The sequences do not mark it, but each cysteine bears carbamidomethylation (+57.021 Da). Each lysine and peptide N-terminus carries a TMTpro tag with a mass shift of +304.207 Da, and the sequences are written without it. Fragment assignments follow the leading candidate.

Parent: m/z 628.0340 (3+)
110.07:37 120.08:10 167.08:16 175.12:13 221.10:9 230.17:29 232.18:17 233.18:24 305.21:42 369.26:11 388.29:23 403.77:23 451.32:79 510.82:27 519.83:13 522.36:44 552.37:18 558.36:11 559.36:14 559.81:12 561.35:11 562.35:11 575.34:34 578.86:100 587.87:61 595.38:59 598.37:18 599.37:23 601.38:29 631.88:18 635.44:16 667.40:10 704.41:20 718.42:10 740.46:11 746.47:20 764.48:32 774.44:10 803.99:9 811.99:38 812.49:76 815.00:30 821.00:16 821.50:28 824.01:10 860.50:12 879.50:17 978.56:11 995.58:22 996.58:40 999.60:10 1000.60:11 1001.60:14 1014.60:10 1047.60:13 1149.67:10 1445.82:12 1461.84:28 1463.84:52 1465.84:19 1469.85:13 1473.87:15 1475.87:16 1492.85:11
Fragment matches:
451.32,y_1 +K
522.36,y_2 +A
635.44,y_3 +I
764.48,y_4 +E
879.50,y_5 +D
369.26,b_1++ +K
559.81,b_4++ +S[Phospho]VD
746.47,y_4-H2O
1047.60,y_7-H3PO4
403.77,b_2-H3PO4++
510.82,b_4-H3PO4++
1149.67,b_5-H3PO4
575.34,b_5-H3PO4++
631.88,b_6-H3PO4++
667.40,b_7-H3PO4++
595.38,parent-H3PO4+++
305.21,tag ion
Possible sequences: {"KS[Phospho]VDEIAK": "99%"}
Mods: phosphorylation on S2 | Molecular formula: C62[13C]21H144N13[15N]6O26P | Theoretical neutral mass: 1881.0794 Da | Precursor error: +0.4 ppm | Explained intensity: 31% | Cleavages seen: 6 of 7 | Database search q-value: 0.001 | Protein: Protein FAM83G (FAM83G, A6ND36) | Residues: 355-362 | Species: Homo sapiens | Specificity: one end was not made by the enzyme | Stretches of unproven order: S2-V3

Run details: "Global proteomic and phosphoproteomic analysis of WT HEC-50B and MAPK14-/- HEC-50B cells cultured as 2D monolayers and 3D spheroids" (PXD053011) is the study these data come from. Species of origin: Homo sapiens. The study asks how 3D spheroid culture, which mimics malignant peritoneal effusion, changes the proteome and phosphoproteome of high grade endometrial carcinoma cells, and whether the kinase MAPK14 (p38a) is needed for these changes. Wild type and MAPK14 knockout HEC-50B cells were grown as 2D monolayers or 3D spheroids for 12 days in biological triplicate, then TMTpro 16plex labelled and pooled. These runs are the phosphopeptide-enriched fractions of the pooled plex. Conditions of this sample: strain: HEC-50B; material: cells; time: 12 days culture; extract: phosphopeptides (Fe-NTA enrichment); mixed conditions: wild type and MAPK14 knockout, 2D monolayer and 3D spheroid; fraction: 1. Digestion was done with trypsin. Spectra from Orbitrap Exploris 480, fragmentation method HCD.